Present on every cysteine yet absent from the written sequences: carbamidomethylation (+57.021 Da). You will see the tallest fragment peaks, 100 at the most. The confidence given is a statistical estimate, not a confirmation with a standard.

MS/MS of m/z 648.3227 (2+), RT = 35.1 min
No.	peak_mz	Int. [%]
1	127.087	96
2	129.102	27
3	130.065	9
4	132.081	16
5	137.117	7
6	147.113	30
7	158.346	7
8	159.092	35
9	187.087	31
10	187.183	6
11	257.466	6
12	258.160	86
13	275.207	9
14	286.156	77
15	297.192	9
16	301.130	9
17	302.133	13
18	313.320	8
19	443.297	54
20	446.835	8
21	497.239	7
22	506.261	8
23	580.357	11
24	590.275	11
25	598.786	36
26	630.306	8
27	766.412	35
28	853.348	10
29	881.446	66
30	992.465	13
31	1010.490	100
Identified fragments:
129.102	y1-H2O
147.113	y1
159.092	W immonium
258.160	a2
275.207	y2
286.156	b2
297.192	int(PAK)
443.297	y4
497.239	y9-NH3(2+)
580.357	y5
590.275	y10-NH3(2+)
598.786	y10(2+)
853.348	b7
881.446	y8
1010.490	y9
Proposed sequence: VWEDGEHPAKK (confidence 0.99)
Modified residues: none; Elemental formula: C58H86N16O18; Theoretical neutral mass: 1294.6306 Da; Precursor mass error: +0.2 ppm; Matched intensity: 67%; From protein: Pseudouridylate synthase 1 homolog (PUS1, Q9Y606)

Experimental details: Biological source: Homo sapiens. Sample details: material: formalin-fixed paraffin-embedded tumor tissue; clinical group: diffuse large B-cell lymphoma; mixed: patient tumor and super-SILAC cell line standard; extract: tryptic peptides, strong anion exchange fractionation. Proteolysis: trypsin. Method used for fragmentation: HCD.